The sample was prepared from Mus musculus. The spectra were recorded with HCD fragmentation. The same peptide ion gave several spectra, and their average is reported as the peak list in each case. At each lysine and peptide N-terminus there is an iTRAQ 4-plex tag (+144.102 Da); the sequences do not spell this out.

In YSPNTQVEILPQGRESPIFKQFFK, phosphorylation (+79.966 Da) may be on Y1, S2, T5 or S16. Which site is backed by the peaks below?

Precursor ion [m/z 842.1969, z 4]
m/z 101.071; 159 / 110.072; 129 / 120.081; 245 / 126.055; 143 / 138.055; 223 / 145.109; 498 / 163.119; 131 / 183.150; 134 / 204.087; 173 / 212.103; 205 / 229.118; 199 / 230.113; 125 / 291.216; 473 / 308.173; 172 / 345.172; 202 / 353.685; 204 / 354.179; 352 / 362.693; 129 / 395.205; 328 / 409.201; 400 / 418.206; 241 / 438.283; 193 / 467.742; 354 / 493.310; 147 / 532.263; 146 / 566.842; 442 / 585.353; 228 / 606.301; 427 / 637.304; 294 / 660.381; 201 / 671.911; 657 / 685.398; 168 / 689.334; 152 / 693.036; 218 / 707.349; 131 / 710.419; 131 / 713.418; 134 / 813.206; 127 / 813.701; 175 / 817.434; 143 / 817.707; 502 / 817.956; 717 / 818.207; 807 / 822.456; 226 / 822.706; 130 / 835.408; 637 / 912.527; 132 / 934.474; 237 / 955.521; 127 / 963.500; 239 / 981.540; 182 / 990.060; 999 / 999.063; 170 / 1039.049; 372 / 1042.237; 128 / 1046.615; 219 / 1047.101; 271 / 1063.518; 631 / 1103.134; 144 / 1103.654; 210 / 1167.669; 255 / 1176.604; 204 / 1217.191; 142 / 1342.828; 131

Localized to S16: YSPNTQVEILPQGRES(+79.97)PIFKQFFK. The fragment evidence, b6+ at 835.408, y14++ at 1039.049 and b8+ at 1063.518, agrees with S16 but not with T5. S16 accounts for b4+ at 606.301, b6+ at 835.408 and b8+ at 1063.518, which S2 cannot do. Checked against b4+ at 606.301, b6+ at 835.408 and b8+ at 1063.518: S16 fits, no fit for Y1.

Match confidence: high, 99%
Ion assignments: y1+ (291.22), y2+ (438.28), y3+ (585.35), y4+ (713.42), y5++ (493.31), y6++ (566.84), y8++ (671.91), y14++ (1039.05), y14+++ (693.04), b1+ (308.17), b2+ (395.21), b4+ (606.30), b5+ (707.35), b6+ (835.41), b7+ (934.47), b8+ (1063.52), b9+ (1176.60), y14-H3PO4++ (990.06), y17-H3PO4++ (1167.67), y18-H3PO4++ (1217.19), b5-H2O+ (689.33), b16-H3PO4++ (963.50), parent-H3PO4++++ (817.71), PN internal (212.10), VE internal (229.12), TQ internal (230.11), imm(Q) (101.07), imm(F) (120.08), intact tag (145.11), parent-H3PO4++++ 13C (817.96), parent-H3PO4++++ 13C2 (818.21)